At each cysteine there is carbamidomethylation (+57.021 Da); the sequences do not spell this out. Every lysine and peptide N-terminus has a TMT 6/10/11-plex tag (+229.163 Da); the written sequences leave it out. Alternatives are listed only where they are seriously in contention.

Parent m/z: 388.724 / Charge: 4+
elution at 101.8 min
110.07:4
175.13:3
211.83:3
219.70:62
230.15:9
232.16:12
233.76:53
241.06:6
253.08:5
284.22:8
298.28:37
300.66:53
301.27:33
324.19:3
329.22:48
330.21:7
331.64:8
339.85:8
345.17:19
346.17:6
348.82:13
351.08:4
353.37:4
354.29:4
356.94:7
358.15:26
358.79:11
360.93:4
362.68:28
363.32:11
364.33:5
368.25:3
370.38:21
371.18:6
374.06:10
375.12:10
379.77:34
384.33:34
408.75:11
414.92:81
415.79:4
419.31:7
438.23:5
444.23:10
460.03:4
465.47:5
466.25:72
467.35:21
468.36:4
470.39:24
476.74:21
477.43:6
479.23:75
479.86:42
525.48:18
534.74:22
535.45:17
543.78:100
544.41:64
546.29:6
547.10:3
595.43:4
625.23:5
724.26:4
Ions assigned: 175.13: y1 +R, 232.16: y2 +G, 345.17: y3 +I, 444.23: y4 +V, 300.66: y5++ +R, 358.15: y6++ +D, 414.92: y7++ +L, 479.23: y8++ +E, 543.78: y9++ +E, 408.75: y10+++ +H, 329.22: b1 +V, 466.25: b2 +H, 233.76: b2++, 298.28: b3++ +E, 724.26: b4 +E, 362.68: b4++, 419.31: b5++ +L, 476.74: b6++ +D, 370.38: b7+++ +R, 470.39: y8-H2O++, 534.74: y9-H2O++, 438.23: a2, 384.33: parent-H2O++++, 110.07: Imm-H, 467.35: b2 isotope
Call: VHEELDRVIGR
Posterior probability: 75%
Alternative assignments: VHEEIDRVIGR (confidence 25%)
The sequence fits with Ile and with Leu.
Neutral mass: 1550.867 Da

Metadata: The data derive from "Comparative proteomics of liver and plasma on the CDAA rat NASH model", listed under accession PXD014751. Species of origin: Rattus norvegicus. Recorded for this sample: strain: Han Wistar (RjHan:WI); time: 12 weeks on diet; diet: CDAA and CSAA animals mixed in one TMT plex. The sample was digested using trypsin. Fragment spectra were generated by CID and measured on Orbitrap Fusion Lumos. Expect fragment mass errors of up to 0.5 m/z.